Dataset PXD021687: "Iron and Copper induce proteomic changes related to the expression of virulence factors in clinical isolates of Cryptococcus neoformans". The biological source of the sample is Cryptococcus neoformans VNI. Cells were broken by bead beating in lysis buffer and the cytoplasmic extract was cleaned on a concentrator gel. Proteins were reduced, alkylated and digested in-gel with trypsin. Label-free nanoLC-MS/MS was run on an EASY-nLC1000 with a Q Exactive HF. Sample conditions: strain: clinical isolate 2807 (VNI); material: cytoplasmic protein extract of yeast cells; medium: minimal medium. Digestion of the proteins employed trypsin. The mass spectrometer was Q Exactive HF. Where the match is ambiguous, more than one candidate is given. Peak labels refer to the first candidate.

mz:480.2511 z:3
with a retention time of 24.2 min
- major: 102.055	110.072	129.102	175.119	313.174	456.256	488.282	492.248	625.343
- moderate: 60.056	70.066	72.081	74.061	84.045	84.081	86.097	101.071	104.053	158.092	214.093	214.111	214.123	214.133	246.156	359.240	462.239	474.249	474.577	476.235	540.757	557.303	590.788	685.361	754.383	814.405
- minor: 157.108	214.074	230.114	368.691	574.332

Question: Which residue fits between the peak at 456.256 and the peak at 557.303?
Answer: Subtraction gives 101.047, which matches the residue mass of threonine (T) (101.048).

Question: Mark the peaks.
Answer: y1 +R at 175.119, y2 +A at 246.156, y3 +I at 359.240, y4 +E at 488.282, y5 +H at 625.343, y5^2 at 313.174, y6 +E at 754.383, y8^2 +TQ at 492.248, b4 at 456.256, b5 +T at 557.303, b6 +Q at 685.361, b7 +E at 814.405, b8^2 +H at 476.235, b9^2 +E at 540.757, y1-H2O at 157.108, y1-NH3 at 158.092, y6-H2O^2 at 368.691, p-H2O^3 at 474.249, p-NH3^3 at 474.577, internal TQ at 230.114, Imm-T at 74.061, Imm-E-H2O at 84.045, Imm-L/I at 86.097, Imm-Q at 101.071, Imm-E at 102.055, Imm-H at 110.072

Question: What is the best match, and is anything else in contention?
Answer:
* RALDTQEHEIAR (confidence 0.99)

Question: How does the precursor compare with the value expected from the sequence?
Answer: Expected m/z 480.2514; deviation -0.7 ppm.

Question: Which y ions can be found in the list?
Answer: y1, y2, y3, y4, y5, y6 and y8.

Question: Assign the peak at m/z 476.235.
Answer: The peak at m/z 476.235 is assigned to b8^2, which represents the first 8 residues (RALDTQEH), charge 2+.

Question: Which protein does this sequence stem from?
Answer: Coronin (CNAG_05301, J9VJD9), residues 338 to 349.